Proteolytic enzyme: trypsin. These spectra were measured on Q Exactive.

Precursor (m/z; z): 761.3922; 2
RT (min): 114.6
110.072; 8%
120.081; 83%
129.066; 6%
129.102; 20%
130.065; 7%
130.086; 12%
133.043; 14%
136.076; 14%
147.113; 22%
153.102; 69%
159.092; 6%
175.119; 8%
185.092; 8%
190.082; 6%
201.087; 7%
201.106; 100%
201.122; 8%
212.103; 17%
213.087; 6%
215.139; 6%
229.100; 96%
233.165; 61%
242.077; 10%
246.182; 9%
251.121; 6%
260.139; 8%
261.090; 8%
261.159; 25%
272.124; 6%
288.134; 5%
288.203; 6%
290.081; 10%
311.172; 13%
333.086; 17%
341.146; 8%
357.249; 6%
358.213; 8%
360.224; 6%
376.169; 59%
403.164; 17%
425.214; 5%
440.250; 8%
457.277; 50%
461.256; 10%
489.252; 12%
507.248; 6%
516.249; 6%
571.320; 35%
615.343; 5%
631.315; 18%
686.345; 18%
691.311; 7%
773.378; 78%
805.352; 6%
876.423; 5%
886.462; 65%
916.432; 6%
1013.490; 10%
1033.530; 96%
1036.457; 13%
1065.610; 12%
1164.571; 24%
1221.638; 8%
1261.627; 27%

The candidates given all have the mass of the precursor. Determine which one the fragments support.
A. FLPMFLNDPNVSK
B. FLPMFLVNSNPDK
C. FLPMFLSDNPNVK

C, namely FLPMFLSDNPNVK. Totals of matched b and y ions: 10 for A, 10 for B and 15 for C.

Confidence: secure
Peak assignments: 201.106: int. PM-CO, 229.100: int. PM, 1033.530: y9, 120.081: Imm-F, 773.378: y7, 886.462: y8, 233.165: a2, 376.169: int. PMF, 457.277: y4, 571.320: y5, 1261.627: y11, 261.159: b2, 1164.571: y10, 147.113: y1, 129.102: y1-H2O, 686.345: y6, 631.315: y11²⁺, 212.103: int. NP, 311.172: int. PNV, 130.086: y1-NH3, 489.252: b4, 461.256: a4, 246.182: y2, 201.122: int. LS, 358.213: b3, 440.250: y4-NH3, 691.311: int. PMFLSD, 360.224: y3, 425.214: int. NPNV